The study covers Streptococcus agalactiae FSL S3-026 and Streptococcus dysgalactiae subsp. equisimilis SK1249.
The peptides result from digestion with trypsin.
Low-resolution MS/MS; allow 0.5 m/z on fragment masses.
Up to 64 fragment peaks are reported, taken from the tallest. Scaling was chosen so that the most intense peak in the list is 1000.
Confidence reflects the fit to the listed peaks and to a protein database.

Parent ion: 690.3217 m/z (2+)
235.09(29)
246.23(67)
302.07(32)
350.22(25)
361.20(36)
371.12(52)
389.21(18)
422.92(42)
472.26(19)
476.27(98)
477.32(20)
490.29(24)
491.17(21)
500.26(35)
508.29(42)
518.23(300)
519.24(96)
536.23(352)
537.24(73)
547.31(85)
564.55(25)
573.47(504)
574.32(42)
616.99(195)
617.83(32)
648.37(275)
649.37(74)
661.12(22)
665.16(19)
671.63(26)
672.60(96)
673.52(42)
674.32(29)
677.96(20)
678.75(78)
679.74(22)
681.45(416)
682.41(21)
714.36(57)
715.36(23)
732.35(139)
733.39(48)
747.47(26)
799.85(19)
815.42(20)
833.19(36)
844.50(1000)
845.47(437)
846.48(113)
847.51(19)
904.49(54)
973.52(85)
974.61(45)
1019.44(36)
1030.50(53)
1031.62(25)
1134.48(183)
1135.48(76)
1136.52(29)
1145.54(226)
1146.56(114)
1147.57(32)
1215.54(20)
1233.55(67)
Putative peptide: FSN[Deamidated]GEPVTADDVK
How sure: 99%
Other candidates: -
PTMs: deamidation on N3
Elemental formula: C59H90N14O24
Measured neutral mass: 1378.629 Da
Stretches of unproven order: none
Fragment annotation:
235.09(29) b2
246.23(67) y2
302.07(32) none
350.22(25) b3
361.20(36) y3
371.12(52) none
389.21(18) b4-18
422.92(42) y8^2+
472.26(19) none
476.27(98) y4
477.32(20) y4 M+1
490.29(24) none
491.17(21) none
500.26(35) none
508.29(42) a5
518.23(300) b5-18
519.24(96) none
536.23(352) b5
537.24(73) b5 M+1
547.31(85) y5
564.55(25) none
573.47(504) y11^2+
574.32(42) none
616.99(195) y12^2+
617.83(32) none
648.37(275) y6
649.37(74) y6 M+1
661.12(22) none
665.16(19) none
671.63(26) none
672.60(96) none
673.52(42) none
674.32(29) none
677.96(20) none
678.75(78) none
679.74(22) none
681.45(416) p-18^2+
682.41(21) none
714.36(57) b7-18
715.36(23) none
732.35(139) b7
733.39(48) b7 M+1
747.47(26) y7
799.85(19) none
815.42(20) b8-18
833.19(36) none
844.50(1000) y8
845.47(437) y8 M+1
846.48(113) none
847.51(19) none
904.49(54) b9
973.52(85) y9
974.61(45) y9 M+1
1019.44(36) b10
1030.50(53) y10
1031.62(25) y10 M+1
1134.48(183) b11
1135.48(76) b11 M+1
1136.52(29) none
1145.54(226) y11
1146.56(114) y11 M+1
1147.57(32) none
1215.54(20) none
1233.55(67) b12